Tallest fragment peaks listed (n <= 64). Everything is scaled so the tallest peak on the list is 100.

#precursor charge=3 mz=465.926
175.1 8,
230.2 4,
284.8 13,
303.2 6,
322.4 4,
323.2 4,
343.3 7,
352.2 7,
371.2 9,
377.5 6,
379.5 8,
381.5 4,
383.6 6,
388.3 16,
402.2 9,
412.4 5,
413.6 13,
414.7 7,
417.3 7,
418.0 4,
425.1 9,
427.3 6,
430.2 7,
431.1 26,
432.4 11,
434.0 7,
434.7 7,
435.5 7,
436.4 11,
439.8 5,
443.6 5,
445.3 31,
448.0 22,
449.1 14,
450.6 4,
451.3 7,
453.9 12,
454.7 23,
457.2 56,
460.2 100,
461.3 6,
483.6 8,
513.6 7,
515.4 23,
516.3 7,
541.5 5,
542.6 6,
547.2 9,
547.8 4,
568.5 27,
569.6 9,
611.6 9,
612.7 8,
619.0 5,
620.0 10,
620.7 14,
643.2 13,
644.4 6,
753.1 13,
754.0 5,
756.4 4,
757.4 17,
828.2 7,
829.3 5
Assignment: [+229.1629]-ATIQNAHQQR
P(correct): 99%
Mods: a TMT 6/10/11-plex tag on the N-terminus; Backbone bonds with an ion: 8 of 9; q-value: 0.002; Precursor neutral mass: 1394.756 Da; Termini: one end was not made by the enzyme; Residues whose order the peaks leave open: A1-T2
Fragment matches: {"precursor-H2O(3+)": 460.2, "y4": 568.5, "y3": 431.1, "b3": 515.4, "b5": 757.4, "y6": 753.1, "y4(2+)": 284.8, "b4": 643.2, "b2": 402.2, "y4 iso1": 569.6, "b9(2+)": 611.6, "b8(2+)": 547.2, "b7(2+)": 483.6, "y1": 175.1, "b3 iso1": 516.3, "y2": 303.2, "y6 iso1": 754.0}

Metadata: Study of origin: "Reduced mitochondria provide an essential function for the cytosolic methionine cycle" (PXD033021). Organism of origin: Paratrimastix pyriformis. Peptides were produced with trypsin as the protease. Spectra were acquired by CID fragmentation; the instrument was Orbitrap Fusion. The fragment scans are low resolution (about ±0.5 m/z).